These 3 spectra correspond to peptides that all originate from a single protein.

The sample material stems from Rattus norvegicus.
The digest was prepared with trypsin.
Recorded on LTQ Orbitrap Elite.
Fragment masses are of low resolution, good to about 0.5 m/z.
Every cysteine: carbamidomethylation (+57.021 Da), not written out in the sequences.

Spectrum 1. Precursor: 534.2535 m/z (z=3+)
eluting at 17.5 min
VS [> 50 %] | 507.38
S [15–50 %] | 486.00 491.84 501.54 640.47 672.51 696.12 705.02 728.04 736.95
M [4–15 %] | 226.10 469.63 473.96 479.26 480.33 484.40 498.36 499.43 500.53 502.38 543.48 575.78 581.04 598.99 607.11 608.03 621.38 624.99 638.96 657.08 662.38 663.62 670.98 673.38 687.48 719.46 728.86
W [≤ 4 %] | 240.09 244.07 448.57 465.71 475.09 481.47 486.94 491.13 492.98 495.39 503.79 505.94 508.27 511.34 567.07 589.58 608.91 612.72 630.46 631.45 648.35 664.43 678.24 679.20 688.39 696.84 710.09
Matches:
  KEEEM[+15.9949]RQM[+15.9949]FVNK [99%]
Ions assigned:
y11^3: 491.84
y4: 507.38
y4 iso1: 508.27
b10^2: 670.98
y10^2: 672.51
b11^2: 728.04
y11^2: 736.95

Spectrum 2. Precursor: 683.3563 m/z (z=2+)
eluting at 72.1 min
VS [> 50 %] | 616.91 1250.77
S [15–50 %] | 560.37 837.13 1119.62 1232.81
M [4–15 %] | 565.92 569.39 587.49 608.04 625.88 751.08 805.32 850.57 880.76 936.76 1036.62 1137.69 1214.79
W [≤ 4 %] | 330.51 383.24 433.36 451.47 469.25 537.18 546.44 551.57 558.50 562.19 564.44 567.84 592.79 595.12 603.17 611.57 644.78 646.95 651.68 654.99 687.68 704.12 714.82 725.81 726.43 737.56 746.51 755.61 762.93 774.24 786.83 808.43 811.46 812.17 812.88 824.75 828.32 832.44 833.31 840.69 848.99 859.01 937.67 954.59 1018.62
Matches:
  VGGWSSIYSVTIP [99%]
Ions assigned:
b5-H2O: 469.25
a6: 546.44
b8: 850.57
b10-H2O: 1018.62
b10: 1036.62
b11-H2O: 1119.62
b11: 1137.69
b12-H2O: 1232.81
b12: 1250.77

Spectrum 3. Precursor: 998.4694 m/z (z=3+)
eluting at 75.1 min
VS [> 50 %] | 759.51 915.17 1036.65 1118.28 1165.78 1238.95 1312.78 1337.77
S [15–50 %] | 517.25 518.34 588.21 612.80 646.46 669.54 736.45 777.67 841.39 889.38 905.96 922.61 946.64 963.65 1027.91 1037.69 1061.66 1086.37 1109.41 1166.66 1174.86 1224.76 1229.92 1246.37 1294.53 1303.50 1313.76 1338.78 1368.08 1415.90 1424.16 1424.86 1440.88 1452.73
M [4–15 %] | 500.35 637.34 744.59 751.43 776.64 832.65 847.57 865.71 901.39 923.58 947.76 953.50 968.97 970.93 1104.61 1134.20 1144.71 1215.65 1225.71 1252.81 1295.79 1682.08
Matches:
  DDSYRPIVDYIDTQFENYLQEELK [99%]
Ions assigned:
y4-H2O: 500.35
y4: 518.34
b10^2: 612.80
b5: 637.34
y5: 646.46
b11^2: 669.54
y6: 759.51
b13^2: 777.67
b14-H2O^2 or y20-H2O^3: 832.65
b14^2: 841.39
b7: 847.57
b15^2: 915.17
y7: 922.61
y7 iso1: 923.58
b8: 946.64
b8 iso1: 947.76
y8: 1036.65
y8 iso1: 1037.69
b9: 1061.66
b18^2: 1118.28
y9: 1165.78
y9 iso1: 1166.66
b19^2: 1174.86
b10: 1224.76
b10 iso1: 1225.71
b20-H2O^2: 1229.92
b20^2: 1238.95
b21^2: 1303.50
y10: 1312.78
y10 iso1: 1313.76
b11: 1337.77
b22^2: 1368.08
b23^2: 1424.16
y11: 1440.88
b12: 1452.73

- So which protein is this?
  Septin-8 (Septin8, B0BNF1).

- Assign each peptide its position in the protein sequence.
  DDSYRPIVDYIDTQFENYLQEELK (114-137), KEEEMRQMFVNK (340-351), VGGWSSIYSVTIP (430-442).

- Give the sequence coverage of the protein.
  The peptides cover 49 of the 442 residues, i.e. 11%.